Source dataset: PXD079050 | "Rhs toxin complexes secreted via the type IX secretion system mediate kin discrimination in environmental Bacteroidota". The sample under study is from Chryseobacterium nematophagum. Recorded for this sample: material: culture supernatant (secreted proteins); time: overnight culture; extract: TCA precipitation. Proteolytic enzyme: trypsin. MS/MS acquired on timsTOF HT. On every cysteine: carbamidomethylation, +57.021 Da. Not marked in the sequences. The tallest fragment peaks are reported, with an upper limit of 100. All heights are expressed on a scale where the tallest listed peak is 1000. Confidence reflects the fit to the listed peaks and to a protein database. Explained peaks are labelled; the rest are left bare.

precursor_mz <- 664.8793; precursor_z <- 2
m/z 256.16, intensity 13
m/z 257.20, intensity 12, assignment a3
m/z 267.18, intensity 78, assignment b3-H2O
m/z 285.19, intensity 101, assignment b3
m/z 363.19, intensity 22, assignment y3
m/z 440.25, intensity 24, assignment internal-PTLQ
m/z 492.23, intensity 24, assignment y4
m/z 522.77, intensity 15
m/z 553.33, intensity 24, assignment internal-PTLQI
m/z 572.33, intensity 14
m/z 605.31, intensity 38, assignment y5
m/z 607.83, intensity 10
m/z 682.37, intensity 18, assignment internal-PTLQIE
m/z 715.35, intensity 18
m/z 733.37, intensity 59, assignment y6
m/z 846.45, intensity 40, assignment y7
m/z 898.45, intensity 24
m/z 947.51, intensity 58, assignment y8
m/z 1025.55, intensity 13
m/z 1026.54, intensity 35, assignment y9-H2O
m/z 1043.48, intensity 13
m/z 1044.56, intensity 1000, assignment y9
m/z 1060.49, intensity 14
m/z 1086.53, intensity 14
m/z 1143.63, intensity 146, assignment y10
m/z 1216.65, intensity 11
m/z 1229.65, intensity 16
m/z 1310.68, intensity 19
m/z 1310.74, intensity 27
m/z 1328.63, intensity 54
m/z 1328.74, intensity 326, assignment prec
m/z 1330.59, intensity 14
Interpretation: GKVPTLQIESEK - 99%
Theoretical neutral mass: 1327.7347 Da | Backbone bonds with an ion: 8 of 11 | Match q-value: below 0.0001 | Observed mass: 1327.744 Da